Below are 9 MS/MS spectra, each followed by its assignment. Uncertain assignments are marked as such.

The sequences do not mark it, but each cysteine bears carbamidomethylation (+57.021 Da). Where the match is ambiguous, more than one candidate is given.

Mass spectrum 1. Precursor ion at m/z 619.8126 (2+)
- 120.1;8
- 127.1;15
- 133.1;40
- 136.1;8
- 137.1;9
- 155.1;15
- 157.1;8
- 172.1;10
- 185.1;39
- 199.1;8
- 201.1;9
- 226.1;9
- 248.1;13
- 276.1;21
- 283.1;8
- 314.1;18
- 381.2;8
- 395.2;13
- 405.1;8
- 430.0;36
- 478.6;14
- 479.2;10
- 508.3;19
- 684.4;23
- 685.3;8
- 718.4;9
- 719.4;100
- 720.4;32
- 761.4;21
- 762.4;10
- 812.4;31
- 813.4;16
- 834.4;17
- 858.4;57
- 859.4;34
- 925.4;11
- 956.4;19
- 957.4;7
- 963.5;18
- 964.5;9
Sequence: GPQPPTVS[+79.9663]PIR[+10.0083]
Reliability: fairly confident, 90%
Lower-ranked matches: GPQPPT[+79.9663]VSPIR[+10.0083] [doubtful, 5%]
These differ only in where the modification sits.
Peak annotations, taking the likeliest candidate: y1 (185.1) | y3 (395.2) | y6 (762.4) | y7 (859.4) | y8 (956.4) | b2 (155.1) | b3 (283.1) | y7-H3PO4 (761.4) | y7-H3PO4++ (381.2) | y8-H3PO4 (858.4) | b2-H2O (137.1) | a2 (127.1) | y8-H3PO4++ or y7++ (430.0) | y8 iso1 (957.4)

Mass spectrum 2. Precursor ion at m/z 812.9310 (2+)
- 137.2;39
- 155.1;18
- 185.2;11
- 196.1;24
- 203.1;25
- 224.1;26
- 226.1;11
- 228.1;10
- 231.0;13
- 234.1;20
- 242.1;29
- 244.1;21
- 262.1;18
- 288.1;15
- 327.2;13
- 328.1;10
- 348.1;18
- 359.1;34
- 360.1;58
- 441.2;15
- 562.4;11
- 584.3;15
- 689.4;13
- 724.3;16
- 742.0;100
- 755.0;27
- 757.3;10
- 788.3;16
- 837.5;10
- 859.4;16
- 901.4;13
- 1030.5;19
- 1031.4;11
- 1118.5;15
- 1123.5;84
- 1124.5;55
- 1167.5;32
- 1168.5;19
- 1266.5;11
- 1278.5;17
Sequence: no peptide assigned

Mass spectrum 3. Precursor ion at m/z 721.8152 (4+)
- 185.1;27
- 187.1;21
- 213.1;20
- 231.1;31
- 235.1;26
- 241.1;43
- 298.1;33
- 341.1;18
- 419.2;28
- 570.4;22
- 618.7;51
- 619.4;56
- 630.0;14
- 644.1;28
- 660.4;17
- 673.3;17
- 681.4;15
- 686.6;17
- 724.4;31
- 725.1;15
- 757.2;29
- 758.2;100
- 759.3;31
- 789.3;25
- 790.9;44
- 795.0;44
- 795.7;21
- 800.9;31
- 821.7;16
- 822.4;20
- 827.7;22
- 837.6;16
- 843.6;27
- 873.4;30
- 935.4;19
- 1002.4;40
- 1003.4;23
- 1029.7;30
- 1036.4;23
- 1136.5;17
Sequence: EEGAQTLEEDR[+10.0083]AQT[+79.9663]PHEDGGPQPHR[+10.0083]
Reliability: fairly confident, 95%
Lower-ranked matches: EEGAQT[+79.9663]LEEDR[+10.0083]AQTPHEDGGPQPHR[+10.0083] [doubtful, 5%]
These differ only in where the modification sits.
Peak annotations, taking the likeliest candidate: y1 (185.1) | y3 (419.2) | y5 (644.1) | y7 (758.2) | y8 (873.4) | y9 (1002.4) | y10++ (570.4) | y11++ (618.7) | y19+++ (757.2) | y20+++ (790.9) | y12-H3PO4++ (660.4) | y18-H3PO4++ (1029.7) | y20-H3PO4++ (1136.5) | b2-H2O (241.1) | b3-H2O (298.1) | a2 (231.1) | y13-H3PO4++ or y19-H3PO4+++ (724.4) | y7 iso1 (759.3) | y9 iso1 (1003.4)

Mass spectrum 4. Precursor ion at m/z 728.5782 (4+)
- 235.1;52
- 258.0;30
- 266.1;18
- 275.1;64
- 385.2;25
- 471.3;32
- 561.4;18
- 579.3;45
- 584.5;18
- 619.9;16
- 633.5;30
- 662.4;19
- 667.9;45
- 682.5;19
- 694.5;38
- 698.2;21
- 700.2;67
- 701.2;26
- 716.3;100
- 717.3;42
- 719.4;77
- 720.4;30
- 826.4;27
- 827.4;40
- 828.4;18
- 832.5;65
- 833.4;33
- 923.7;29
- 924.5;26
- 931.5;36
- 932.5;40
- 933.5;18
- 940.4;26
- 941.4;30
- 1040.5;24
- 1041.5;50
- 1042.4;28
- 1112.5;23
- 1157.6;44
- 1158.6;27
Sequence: HHQTPDPHQEENHS[+79.9663]PEVIGTWSLR
Reliability: leaning, 80%
Lower-ranked matches: HHQT[+79.9663]PDPHQEENHSPEVIGTWSLR [doubtful, 10%]
These differ only in where the modification sits.
Peak annotations, taking the likeliest candidate: y4 (561.4) | y5 (662.4) | y6 (719.4) | y7 (832.5) | y8 (931.5) | y10 (1157.6) | b2 (275.1) | b6 (716.3) | b17++ (1040.5) | y12-H3PO4++ (682.5) | b2-NH3 (258.0) | b3-H2O (385.2) | b6-H2O (698.2) | b6 iso1 (717.3) | y6 iso1 (720.4) | y7 iso1 (833.4) | y10 iso1 (1158.6)

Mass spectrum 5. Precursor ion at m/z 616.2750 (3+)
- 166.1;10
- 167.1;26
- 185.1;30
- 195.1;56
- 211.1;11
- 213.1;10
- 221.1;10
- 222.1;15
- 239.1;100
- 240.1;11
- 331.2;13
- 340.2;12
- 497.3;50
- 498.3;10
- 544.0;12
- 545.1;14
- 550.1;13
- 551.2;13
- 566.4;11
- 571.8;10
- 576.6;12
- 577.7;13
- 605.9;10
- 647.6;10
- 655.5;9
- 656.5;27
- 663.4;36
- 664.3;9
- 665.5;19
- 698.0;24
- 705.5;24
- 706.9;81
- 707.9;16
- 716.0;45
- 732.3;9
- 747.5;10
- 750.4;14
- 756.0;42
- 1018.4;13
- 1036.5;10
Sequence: THTTALAGR[+10.0083]S[+79.9663]PS[+79.9663]PASGR[+10.0083]
Reliability: tentative, 45%
Lower-ranked matches: THTT[+79.9663]ALAGR[+10.0083]SPS[+79.9663]PASGR[+10.0083] [doubtful, 20%]; THT[+79.9663]TALAGR[+10.0083]SPS[+79.9663]PASGR[+10.0083] [doubtful, 20%]
These differ only in where the modification sits.
Peak annotations, taking the likeliest candidate: y1 (185.1) | y5 (497.3) | b2 (239.1) | b3 (340.2) | b10++ (544.0) | y1-H2O (167.1) | y6-H3PO4 (566.4) | y7-H3PO4 (663.4) | y14-H3PO4++ (705.5) | y15-H3PO4++ (756.0) | a2 (211.1) | b2-H2O or b4++ (221.1) | y5 iso1 (498.3)

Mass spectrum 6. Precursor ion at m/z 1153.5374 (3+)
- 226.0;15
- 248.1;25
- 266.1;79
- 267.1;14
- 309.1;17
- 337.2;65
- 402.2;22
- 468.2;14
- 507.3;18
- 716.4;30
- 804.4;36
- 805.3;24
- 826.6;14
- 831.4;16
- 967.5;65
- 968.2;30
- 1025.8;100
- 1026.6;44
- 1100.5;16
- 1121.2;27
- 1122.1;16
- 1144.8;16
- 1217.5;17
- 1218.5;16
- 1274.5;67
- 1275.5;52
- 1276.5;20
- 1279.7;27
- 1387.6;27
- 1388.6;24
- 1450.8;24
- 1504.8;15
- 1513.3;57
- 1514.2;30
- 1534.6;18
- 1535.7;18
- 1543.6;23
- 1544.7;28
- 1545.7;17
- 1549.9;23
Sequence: none found

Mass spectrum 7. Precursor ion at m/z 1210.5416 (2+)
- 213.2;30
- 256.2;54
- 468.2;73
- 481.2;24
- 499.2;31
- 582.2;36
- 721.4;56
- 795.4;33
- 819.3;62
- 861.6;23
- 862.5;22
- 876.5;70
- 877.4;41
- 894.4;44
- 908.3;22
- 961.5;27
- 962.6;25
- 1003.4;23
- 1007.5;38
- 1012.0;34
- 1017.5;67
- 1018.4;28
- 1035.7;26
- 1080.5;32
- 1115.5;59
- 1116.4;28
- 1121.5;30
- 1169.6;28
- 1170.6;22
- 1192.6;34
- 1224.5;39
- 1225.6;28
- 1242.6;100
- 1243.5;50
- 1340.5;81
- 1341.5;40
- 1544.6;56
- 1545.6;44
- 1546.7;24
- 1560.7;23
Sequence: no peptide assigned

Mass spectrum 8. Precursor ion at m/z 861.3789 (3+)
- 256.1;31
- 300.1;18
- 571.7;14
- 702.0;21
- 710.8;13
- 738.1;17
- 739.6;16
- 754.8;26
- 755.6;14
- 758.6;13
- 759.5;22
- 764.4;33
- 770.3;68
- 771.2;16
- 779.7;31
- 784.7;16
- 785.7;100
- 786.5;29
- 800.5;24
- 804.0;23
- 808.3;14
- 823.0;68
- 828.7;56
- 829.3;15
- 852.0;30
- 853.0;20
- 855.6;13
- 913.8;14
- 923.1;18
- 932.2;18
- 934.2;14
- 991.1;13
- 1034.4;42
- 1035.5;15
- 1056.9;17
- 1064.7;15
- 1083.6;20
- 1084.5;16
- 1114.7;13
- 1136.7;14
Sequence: ETSVS[+79.9663]K[+8.0142]EDTDHEEK[+8.0142]ASNEDVTK[+8.0142]
Reliability: tentative, 60%
Lower-ranked matches: ETSVSK[+8.0142]EDT[+79.9663]DHEEK[+8.0142]ASNEDVTK[+8.0142] [doubtful, 15%]; ETSVSK[+8.0142]EDTDHEEK[+8.0142]AS[+79.9663]NEDVTK[+8.0142] [doubtful, 10%]; ETS[+79.9663]VSK[+8.0142]EDTDHEEK[+8.0142]ASNEDVTK[+8.0142] [doubtful, 5%]
These differ only in where the modification sits.
Peak annotations, taking the likeliest candidate: y2 (256.1) | y7 (800.5) | y10 (1136.7) | y12++ (702.0) | y13++ (759.5) | y16++ (932.2) | y18++ (1083.6) | b18++ (1056.9) | b19++ (1114.7) | y16-H2O++ (923.1) | y17-H2O++ (991.1) | y18-H3PO4++ (1034.4) | b13-H3PO4++ (739.6) | b3-H2O or y5++ (300.1) | prec-H3PO4+++ (828.7) | prec-H2O+++ (855.6)

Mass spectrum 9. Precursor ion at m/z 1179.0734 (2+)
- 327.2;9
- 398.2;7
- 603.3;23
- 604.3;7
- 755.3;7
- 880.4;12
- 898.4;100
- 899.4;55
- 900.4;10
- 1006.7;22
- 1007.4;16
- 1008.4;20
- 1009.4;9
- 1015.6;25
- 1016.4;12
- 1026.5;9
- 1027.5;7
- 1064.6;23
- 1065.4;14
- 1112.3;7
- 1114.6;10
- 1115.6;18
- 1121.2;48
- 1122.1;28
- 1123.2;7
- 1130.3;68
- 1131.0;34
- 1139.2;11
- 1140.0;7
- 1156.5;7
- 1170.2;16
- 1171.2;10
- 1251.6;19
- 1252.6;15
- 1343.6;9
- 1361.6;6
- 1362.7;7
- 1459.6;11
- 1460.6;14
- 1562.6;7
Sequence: no peptide assigned

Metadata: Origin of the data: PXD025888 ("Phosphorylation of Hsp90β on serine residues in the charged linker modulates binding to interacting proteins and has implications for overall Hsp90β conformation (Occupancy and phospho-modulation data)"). The material is from Homo sapiens. Spectra from Orbitrap Fusion. Expect fragment mass errors of up to 0.5 m/z.